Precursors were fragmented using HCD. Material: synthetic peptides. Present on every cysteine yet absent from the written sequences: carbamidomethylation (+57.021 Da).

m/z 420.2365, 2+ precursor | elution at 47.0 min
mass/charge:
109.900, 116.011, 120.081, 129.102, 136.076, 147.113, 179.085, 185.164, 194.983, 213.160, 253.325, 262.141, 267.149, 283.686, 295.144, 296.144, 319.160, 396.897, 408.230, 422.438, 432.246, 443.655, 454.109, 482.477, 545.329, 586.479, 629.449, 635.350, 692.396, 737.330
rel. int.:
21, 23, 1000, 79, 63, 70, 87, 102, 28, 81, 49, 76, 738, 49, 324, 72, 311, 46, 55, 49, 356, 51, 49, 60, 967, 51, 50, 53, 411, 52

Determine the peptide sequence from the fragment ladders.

The neutral mass calculated from the precursor m/z 420.2365 and charge 2+ is 838.458 Da.

y series (read from the C-terminus; start 19.018, water plus a proton):
y1 147.113: +128.095 = K
y2 262.141: +115.028 = D
y3 319.160: +57.019 = G
y4 432.246: +113.086 = L/I
y5 545.329: +113.083 = L/I
y6 692.396: +147.067 = F
MH+ - last y ion: 147.07 = F

b series, read from the N-terminus, beginning at a proton (1.007):
b2 295.144: +294.137 = tentatively F + F
b3 408.230: +113.086 = L/I

Spectrum assigned to FFLLGDK (calc. 838.459 Da). The mass differences alone cannot distinguish L from I.

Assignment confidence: 0.99
Explained peaks:
147.113  y_1
262.141  y_2
319.160  y_3
432.246  y_4
545.329  y_5
692.396  y_6
295.144  b_2
408.230  b_3
129.102  y_1-H2O
267.149  a_2
120.081  imm(F)